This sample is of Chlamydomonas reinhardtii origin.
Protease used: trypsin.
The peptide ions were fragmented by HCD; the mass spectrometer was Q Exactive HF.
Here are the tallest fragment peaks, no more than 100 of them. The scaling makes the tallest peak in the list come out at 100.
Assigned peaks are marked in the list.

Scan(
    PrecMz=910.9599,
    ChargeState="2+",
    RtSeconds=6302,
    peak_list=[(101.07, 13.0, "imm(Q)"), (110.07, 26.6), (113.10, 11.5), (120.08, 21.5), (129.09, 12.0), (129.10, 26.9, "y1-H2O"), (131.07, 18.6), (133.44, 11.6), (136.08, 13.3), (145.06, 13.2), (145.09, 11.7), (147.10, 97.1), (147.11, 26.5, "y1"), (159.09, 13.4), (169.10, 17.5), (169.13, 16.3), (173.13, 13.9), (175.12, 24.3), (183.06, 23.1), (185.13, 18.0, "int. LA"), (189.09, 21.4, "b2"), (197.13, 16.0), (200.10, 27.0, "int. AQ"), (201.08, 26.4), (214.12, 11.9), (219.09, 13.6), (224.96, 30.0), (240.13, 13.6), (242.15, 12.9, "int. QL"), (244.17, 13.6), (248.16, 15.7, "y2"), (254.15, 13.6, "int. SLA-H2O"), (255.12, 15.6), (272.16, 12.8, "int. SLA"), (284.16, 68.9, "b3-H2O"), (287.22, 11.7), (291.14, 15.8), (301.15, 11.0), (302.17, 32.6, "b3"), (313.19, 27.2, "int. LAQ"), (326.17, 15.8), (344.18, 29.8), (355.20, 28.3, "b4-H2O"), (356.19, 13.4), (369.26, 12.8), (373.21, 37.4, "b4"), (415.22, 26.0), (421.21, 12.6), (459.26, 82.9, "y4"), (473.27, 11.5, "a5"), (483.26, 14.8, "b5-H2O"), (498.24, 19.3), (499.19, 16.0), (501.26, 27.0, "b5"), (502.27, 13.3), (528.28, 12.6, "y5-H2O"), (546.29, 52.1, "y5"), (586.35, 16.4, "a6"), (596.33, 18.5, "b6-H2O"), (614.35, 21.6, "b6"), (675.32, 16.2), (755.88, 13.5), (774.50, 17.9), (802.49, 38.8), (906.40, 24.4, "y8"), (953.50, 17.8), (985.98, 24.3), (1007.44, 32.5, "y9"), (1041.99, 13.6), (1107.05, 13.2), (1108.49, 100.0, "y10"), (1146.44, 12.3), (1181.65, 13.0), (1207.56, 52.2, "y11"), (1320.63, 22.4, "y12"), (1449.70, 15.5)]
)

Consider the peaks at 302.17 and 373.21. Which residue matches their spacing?
The observed gap, 71.04, agrees with the residue mass of alanine (A), 71.04.

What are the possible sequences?
TSLAQLVTTC[Carbamidomethyl]AESPNTK 99%

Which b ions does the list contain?
b2, b3, b4, b5 and b6.

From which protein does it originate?
Dynein heavy chain (CHLRE_01g021950v5, A0A2K3E6A9), residues 1469 to 1485.

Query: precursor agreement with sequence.
The calculated m/z is 910.9566, so the error is +3.7 ppm.